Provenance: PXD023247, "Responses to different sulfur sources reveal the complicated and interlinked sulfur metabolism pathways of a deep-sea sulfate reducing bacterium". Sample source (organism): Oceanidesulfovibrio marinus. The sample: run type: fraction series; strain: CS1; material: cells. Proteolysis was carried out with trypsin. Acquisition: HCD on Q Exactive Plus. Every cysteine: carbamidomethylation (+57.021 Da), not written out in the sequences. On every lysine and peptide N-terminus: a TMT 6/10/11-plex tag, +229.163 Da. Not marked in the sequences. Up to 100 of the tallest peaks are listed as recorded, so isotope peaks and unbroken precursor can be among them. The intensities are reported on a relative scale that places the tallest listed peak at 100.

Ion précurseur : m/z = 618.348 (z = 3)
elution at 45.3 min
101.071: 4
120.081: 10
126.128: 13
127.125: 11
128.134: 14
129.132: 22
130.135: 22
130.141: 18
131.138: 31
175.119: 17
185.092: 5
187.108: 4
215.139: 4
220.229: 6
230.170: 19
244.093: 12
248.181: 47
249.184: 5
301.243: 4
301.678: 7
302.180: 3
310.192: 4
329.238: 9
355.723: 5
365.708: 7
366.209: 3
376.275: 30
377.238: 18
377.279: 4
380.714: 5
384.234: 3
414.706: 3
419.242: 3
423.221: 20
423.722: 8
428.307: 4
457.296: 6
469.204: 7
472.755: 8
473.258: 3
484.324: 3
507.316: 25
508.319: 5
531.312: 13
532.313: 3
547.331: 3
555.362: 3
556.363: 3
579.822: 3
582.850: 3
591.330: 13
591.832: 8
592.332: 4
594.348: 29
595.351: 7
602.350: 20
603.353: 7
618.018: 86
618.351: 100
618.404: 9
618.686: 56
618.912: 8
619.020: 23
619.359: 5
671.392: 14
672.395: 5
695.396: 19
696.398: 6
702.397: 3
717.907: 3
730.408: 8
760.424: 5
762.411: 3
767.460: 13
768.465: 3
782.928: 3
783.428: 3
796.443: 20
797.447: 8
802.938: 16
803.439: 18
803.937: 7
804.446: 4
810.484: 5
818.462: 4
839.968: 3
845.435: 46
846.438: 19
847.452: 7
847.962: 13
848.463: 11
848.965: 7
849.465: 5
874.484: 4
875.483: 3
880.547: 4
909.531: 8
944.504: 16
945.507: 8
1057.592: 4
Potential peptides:
1) FPGAQDVLTTSMK [very high]
Molecular formula: C77[13C]8H139N17[15N]2O24S | Matched intensity: 41% | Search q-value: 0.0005 | Source protein: Carbamoyl phosphate synthase large chain (carB, A0ABX6NID7) | Taxon: Oceanidesulfovibrio marinus | Observed mass: 1852.022 Da
Explained peaks:
y1: 376.275
y2: 507.316
y3: 594.348
y4: 695.396
y5: 796.443
y6: 909.531
b1: 377.238
b3: 531.312
b4: 602.350
b5: 730.408
b6: 845.435
b7: 944.504
b8: 1057.592
int PGAQD: 469.204
imm Q: 101.071
imm F: 120.081
whole tag: 230.170
reporter: 126.128
reporter: 127.125
reporter: 128.134
reporter: 129.132
reporter: 130.135
reporter: 130.141
reporter: 131.138
y1 isotope: 377.279
y2 isotope: 508.319
b3 isotope: 532.313
y3 isotope: 595.351
b4 isotope: 603.353
y4 isotope: 696.398
y5 isotope: 797.447
b6 isotope: 846.438
b7 isotope: 945.507